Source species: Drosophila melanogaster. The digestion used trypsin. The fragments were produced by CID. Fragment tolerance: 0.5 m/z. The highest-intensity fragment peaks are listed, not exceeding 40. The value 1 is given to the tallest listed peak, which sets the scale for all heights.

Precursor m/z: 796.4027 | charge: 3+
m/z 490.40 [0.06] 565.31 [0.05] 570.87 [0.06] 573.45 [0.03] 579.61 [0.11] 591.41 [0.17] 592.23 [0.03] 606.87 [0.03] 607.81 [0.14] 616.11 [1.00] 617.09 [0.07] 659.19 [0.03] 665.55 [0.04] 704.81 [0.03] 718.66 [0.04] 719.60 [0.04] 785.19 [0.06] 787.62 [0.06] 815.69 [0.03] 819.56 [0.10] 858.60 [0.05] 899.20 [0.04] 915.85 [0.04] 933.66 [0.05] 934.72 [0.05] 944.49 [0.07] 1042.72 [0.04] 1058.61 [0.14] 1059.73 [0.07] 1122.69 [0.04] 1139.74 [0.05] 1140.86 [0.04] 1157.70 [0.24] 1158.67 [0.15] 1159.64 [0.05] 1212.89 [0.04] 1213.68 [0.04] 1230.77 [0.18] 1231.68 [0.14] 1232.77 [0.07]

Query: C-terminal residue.
Residue: arginine (R).

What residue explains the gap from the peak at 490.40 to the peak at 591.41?
They sit 101.01 apart, and that matches threonine (T) (residue mass 101.05).

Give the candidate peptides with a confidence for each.
  WLTATELENVPSLNDITWER (very strong)

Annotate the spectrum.
y3: 490.40
b10++: 579.61
y4: 591.41
y4 isotope: 592.23
y10++: 616.11
y11++: 665.55
b14++: 785.19
b7: 815.69
y6: 819.56
y7: 933.66
b8: 944.49
b18++: 1042.72
b9: 1058.61
b9 isotope: 1059.73
b10-H2O: 1139.74
b10-H2O isotope: 1140.86
b10: 1157.70
b10 isotope: 1158.67
y10: 1230.77
y10 isotope: 1231.68

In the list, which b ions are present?
b7, b8, b9, b10, b14 and b18.

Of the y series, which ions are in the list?
y3, y4, y6, y7, y10 and y11.

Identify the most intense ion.
The ion at m/z 616.11 is y10++, corresponding to the last 10 residues (PSLNDITWER), charge 2+.